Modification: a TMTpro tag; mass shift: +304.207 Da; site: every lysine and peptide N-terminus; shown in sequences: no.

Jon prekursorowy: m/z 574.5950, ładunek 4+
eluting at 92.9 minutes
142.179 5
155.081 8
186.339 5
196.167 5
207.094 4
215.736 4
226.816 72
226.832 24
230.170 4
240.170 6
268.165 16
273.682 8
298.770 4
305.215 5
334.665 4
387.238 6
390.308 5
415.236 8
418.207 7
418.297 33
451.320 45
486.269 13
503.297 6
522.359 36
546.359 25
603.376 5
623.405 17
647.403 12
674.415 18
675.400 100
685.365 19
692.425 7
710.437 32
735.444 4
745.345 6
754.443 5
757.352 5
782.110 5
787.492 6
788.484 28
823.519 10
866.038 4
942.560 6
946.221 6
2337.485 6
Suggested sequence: IQELPGIFAQALSTAK (0.99)
Modified residues: only the fixed ones
Theoretical neutral mass: 2294.3495 Da
Intensity explained: 64%
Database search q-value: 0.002
Neutral mass: 2294.351 Da
Peak assignments:
mz,ion
675.400,b3
451.320,y1
522.359,y2
418.297,b1
710.437,y4
788.484,b4
546.359,b2
623.405,y3
268.165,int. LPG
486.269,int. PGIFA
647.403,a3
823.519,y5
415.236,int. PGIF
155.081,int. PG
692.425,y4-H2O
418.207,int. FAQA
503.297,y7-NH3++
942.560,b6
754.443,y12++
305.215,tag ion

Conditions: Digestion protease: trypsin. The instrument in this experiment was Orbitrap Fusion Lumos.